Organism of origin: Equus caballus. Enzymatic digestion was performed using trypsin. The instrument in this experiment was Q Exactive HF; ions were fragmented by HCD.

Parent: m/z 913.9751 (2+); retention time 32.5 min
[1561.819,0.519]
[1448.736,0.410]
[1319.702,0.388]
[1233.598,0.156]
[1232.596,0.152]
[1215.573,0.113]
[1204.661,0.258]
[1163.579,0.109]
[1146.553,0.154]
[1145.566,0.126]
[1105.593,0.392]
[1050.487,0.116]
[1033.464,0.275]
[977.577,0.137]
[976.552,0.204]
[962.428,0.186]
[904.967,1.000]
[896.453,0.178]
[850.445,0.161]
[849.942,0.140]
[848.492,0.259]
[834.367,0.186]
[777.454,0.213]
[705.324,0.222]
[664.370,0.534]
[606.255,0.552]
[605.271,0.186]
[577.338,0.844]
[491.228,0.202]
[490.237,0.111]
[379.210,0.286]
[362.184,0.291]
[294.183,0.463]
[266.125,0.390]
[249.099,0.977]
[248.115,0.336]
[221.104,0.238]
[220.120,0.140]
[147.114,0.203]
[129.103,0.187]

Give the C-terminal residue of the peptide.
K (lysine).

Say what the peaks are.
147.114  y1 +K
294.183  y2 +F
577.338  y5 +PSV
664.370  y6 +S
777.454  y7 +L
848.492  y8 +A
976.552  y9 +Q
1105.593  y10 +E
1204.661  y11 +V
1319.702  y12 +D
1448.736  y13 +E
1561.819  y14 +L
849.942  y15(2+) +H
266.125  b2 +QH
379.210  b3 +L
1050.487  b9
1163.579  b10 +L
129.103  y1-H2O
248.115  b2-H2O
249.099  b2-NH3
362.184  b3-NH3
491.228  b4-NH3
605.271  b5-H2O
606.255  b5-NH3
705.324  b6-NH3
834.367  b7-NH3
962.428  b8-NH3
1033.464  b9-NH3
1145.566  b10-H2O
1146.553  b10-NH3
1232.596  b11-H2O
904.967  parent-H2O(2+)
850.445  y15(2+) iso1
1233.598  b11-H2O iso1

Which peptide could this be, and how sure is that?
QHLEDVEQALSPSVFK 0.99

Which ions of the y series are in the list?
y1, y2, y5, y6, y7, y8, y9, y10, y11, y12, y13, y14 and y15.

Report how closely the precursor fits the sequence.
Referenced to the computed m/z of 913.9678, the error is +8.0 ppm.